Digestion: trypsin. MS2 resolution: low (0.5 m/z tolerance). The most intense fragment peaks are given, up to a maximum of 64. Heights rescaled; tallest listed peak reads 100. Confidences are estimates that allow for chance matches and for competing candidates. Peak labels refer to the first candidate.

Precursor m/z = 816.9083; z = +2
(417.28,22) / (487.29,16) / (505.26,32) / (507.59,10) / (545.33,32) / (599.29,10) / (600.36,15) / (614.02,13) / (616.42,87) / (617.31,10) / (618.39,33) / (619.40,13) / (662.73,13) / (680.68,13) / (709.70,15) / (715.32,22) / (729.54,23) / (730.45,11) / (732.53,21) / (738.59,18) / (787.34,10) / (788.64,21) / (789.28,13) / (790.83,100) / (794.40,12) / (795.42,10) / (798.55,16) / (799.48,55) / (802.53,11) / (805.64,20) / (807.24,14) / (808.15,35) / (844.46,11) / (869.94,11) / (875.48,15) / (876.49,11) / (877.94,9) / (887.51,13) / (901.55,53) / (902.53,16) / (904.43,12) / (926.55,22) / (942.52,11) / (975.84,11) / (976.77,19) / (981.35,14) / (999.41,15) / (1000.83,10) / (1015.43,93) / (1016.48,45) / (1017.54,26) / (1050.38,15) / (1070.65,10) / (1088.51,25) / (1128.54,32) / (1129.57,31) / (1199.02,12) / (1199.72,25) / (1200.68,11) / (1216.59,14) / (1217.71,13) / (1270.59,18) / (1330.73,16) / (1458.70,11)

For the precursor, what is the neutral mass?
M = (m/z − 1.00728) × 2 = 1631.802 Da.

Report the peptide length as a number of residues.
Residues: 16.

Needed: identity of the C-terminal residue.
Residue: arginine (R).

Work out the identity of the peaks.
y_3 +NQR (417.28), y_4 +Q (545.33), y_5 +A (616.42), y_6 +I (729.54), y_7 +D (844.46), y_8 +G (901.55), y_9 +N (1015.43), y_10 +I (1128.54), y_11 +A (1199.72), y_12 +A (1270.59), y_15(2+) +FSA (788.64), b_6 (505.26), b_7 +I (618.39), b_8 +N (732.53), b_10 +GD (904.43), b_12 +IA (1088.51), b_13 +Q (1216.59), b_14 +N (1330.73), b_15 +Q (1458.70), b_6-18 (487.29), b_7-18 (600.36), b_10-17 (887.51), b_12-18 (1070.65), b_8-17 or y_14(2+) (715.32), parent-18(2+) (808.15), y_5 M+1 (617.31), b_7 M+1 (619.40), y_6 M+1 (730.45), y_8 M+1 (902.53), y_9 M+1 (1016.48), y_11 M+1 (1200.68), b_13 M+1 (1217.71)

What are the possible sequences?
GFSAAAINGDIAQNQR, probability 99%

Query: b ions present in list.
b6, b7, b8, b10, b12, b13, b14 and b15.

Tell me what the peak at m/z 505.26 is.
Peak at m/z 505.26, assigned b_6: the first 6 residues (GFSAAA), charge 1+.

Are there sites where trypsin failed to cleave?
Zero missed sites.